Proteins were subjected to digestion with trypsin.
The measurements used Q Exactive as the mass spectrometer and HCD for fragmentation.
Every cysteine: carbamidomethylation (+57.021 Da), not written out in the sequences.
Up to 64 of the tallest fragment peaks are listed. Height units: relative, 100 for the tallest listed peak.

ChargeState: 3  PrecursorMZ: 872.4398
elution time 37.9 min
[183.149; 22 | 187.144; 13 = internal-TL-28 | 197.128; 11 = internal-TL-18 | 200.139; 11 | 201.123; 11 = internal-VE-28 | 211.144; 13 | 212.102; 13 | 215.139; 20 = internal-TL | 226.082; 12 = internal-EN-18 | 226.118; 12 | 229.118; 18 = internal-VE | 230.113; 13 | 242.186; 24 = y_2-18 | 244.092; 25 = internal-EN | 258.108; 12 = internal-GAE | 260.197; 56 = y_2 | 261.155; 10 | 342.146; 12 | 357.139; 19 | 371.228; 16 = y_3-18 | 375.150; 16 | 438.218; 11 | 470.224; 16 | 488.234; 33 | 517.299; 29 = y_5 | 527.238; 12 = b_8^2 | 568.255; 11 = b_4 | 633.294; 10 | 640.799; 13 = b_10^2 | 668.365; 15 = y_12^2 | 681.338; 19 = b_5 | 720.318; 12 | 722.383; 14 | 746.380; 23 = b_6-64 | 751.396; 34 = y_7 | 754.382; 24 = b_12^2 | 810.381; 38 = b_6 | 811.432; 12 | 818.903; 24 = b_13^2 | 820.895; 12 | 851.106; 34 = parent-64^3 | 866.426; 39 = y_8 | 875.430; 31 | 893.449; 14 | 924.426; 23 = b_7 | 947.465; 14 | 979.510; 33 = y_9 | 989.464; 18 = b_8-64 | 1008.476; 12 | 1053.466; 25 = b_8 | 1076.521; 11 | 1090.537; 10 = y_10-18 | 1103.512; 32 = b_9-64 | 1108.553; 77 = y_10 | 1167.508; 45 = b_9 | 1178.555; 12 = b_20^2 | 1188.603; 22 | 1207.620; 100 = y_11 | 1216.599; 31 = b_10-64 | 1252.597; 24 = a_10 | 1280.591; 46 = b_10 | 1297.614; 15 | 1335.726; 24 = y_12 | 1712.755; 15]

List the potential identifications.
M[+15.9949]RYTLENENLKVEIDSFGAEIK
Confidence: 0.99

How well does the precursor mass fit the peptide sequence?
+1.0 ppm, based on a calculated m/z of 872.4389.

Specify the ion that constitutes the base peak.
m/z 1207.620 is assigned as y_11, that is, the last 11 residues (VEIDSFGAEIK), charge 1+.

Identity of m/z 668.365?
m/z 668.365 is identified as y_12^2, representing the last 12 residues (KVEIDSFGAEIK), charge 2+.

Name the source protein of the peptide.
Aldose 1-epimerase (ROSINTL182_06353, C7G8X7), residues 11 to 32; number of other genes with the same peptide: 1.